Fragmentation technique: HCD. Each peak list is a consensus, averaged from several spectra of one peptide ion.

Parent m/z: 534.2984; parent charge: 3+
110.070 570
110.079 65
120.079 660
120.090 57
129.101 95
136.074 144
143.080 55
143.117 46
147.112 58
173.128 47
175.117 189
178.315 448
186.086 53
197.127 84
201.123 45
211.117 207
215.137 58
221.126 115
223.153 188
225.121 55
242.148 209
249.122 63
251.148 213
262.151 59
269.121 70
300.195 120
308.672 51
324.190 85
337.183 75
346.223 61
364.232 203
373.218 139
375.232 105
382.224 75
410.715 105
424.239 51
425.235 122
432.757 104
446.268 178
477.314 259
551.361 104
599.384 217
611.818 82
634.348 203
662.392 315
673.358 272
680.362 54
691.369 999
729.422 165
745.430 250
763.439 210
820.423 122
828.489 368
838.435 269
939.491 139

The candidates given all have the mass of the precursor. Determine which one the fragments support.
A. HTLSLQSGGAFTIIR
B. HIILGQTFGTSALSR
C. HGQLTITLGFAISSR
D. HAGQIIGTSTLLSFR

Best fit: B
Totals of matched b and y ions: 2 for A, 14 for B, 4 for C and 1 for D.

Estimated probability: 99%
Interpreted peaks:
y(1) +R: 175.117
y(2) +S: 262.151
y(3) +L: 375.232
y(4) +A: 446.268
y(6) +TS: 634.348
y(7) +G: 691.369
y(8) +F: 838.435
y(9) +T: 939.491
b(2) +HI: 251.148
b(3) +I: 364.232
b(4) +L: 477.314
b(6) +GQ: 662.392
b(7) +T: 763.439
b(7)++: 382.224
y(6)-H2O++: 308.672
y(7)-H2O: 673.358
y(7)-H2O++: 337.183
y(8)-H2O: 820.423
y(8)-H2O++: 410.715
b(3)-H2O: 346.223
b(7)-H2O: 745.430
b(7)-H2O++: 373.218
a(2): 223.153
LS-CO internal: 173.128
GQ internal: 186.086
LS internal: 201.123
TF-CO internal: 221.126
TF internal: 249.122
imm. H: 110.070
imm. F: 120.079